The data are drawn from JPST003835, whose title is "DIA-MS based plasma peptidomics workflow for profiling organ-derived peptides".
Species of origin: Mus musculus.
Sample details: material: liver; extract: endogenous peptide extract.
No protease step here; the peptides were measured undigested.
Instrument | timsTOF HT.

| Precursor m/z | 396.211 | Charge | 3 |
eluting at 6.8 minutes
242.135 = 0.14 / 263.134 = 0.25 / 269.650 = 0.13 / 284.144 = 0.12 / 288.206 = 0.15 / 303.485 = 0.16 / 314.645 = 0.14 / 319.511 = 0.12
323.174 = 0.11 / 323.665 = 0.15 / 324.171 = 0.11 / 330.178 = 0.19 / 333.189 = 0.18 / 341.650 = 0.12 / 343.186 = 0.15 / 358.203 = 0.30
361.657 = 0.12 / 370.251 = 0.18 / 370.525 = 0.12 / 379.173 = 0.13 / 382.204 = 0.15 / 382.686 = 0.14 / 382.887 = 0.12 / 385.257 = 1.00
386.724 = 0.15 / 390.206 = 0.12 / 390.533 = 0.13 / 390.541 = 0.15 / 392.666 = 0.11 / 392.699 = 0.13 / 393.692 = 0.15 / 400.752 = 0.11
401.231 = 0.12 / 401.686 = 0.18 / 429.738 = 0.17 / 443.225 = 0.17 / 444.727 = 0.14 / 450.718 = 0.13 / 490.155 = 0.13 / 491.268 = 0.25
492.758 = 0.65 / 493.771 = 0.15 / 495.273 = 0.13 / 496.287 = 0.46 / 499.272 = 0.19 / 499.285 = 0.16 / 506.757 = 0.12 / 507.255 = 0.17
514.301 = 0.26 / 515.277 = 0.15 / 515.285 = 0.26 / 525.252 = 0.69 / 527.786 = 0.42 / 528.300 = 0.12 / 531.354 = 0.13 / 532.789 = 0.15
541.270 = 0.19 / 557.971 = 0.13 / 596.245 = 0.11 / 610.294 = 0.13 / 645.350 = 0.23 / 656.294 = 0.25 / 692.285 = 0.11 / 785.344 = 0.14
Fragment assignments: 385.257: y3, 525.252: b5-NH3, 496.287: y4-H2O, 527.786: y9-NH3²⁺, 514.301: y4, 263.134: b5-NH3²⁺, 656.294: b6-NH3, 645.350: y5, 499.272: y8-NH3²⁺, 401.686: b7²⁺, 429.738: y7²⁺, 288.206: y2, 390.541: parent-H2O³⁺ iso1, 785.344: b7-NH3, 390.533: parent-NH3³⁺, 401.231: y6²⁺, 390.206: parent-H2O³⁺, 506.757: b9²⁺, 323.174: y5²⁺
Top hit: DGRGRMEPIR [high, 99%]
Modified residues: none | Theoretical neutral mass: 1185.6037 Da | Bond coverage: 7 of 9 | Protein: Glutathione S-transferase A3 (Gsta3, P30115) | Protein positions: 11-20 | Organism: Mus musculus | Residues whose order the peaks leave open: D1-R3